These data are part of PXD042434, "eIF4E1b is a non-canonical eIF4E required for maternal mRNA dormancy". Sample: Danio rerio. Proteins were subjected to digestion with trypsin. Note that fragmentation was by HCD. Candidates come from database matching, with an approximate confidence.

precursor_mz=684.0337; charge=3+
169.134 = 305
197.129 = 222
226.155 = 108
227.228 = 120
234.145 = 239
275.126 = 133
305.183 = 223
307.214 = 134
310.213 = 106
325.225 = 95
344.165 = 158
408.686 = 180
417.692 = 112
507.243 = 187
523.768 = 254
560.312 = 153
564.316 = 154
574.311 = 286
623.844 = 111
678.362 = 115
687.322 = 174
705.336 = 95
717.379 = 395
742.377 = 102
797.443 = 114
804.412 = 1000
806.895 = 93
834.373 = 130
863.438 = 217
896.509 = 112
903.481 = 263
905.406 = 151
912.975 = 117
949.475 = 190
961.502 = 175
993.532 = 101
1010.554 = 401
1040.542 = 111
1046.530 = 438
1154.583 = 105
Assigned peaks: int(PV-CO) (169.134); int(PV) (197.129); b2 (226.155); y2 (234.145); y3 (305.183); b3-H2O (307.214); int(PVL) (310.213); b3 (325.225); y5 (507.243); b10²⁺ (574.311); b11²⁺ (623.844); precursor-NH3³⁺ (678.362); y7 (717.379); y14²⁺ (742.377); b7 (797.443); y8 (804.412); y15²⁺ (806.895); y16²⁺ (863.438); b8 (896.509); y9 (903.481); y17²⁺ (912.975); y18²⁺ (961.502); b9-NH3 (993.532); b9 (1010.554); y10 (1040.542); y11 (1154.583)
Assignment: KPVLETEVNHVSPLSDASK
P(correct): 99%
Elemental formula: C89H148N24O31
Share of listed intensity explained: 69%
From protein: PDZ and LIM domain protein 5b isoform 2 (pdlim5b, Q7ZVC1)
Precursor neutral mass: 2049.079 Da